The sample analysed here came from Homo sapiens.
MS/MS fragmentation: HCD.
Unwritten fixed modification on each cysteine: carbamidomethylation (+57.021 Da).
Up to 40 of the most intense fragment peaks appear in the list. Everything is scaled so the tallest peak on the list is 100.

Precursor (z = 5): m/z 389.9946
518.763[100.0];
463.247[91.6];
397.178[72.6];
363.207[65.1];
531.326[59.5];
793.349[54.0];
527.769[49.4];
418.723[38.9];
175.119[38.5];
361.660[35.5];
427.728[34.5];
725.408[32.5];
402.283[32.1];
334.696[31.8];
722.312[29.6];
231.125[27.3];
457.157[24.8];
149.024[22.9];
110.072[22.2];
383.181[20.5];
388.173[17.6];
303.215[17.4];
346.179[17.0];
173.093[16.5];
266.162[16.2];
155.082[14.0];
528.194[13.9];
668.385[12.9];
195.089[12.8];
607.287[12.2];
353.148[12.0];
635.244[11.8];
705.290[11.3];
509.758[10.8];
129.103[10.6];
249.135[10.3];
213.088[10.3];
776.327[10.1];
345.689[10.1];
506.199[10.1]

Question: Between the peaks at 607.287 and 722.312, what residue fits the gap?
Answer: With a residue mass of 115.027, aspartate (D) matches the gap of 115.025.

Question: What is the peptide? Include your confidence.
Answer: KHPDEDAVEAEGHEVKR
Conf.: 99%
Alternatives: none

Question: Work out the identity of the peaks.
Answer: {"110.072": "H immonium", "175.119": "y1", "195.089": "internal-GH", "213.088": "internal-PD", "249.135": "b2-NH3", "266.162": "b2", "303.215": "y2", "334.696": "y5 2+", "353.148": "b6-NH3 2+", "361.660": "b6 2+", "388.173": "b7-H2O 2+", "397.178": "b7 2+", "402.283": "y3", "418.723": "y7-H2O 2+", "427.728": "y7 2+", "457.157": "internal-PDED", "463.247": "y8 2+", "518.763": "y9-H2O 2+", "527.769": "y9 2+", "528.194": "internal-PDEDA", "531.326": "y4", "607.287": "b5", "668.385": "y5", "705.290": "b6-NH3", "722.312": "b6", "725.408": "y6", "776.327": "b7-NH3", "793.349": "b7"}

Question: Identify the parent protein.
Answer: Serine/threonine-protein phosphatase 4 regulatory subunit 2 (PPP4R2, Q9NY27), residues 231 to 247.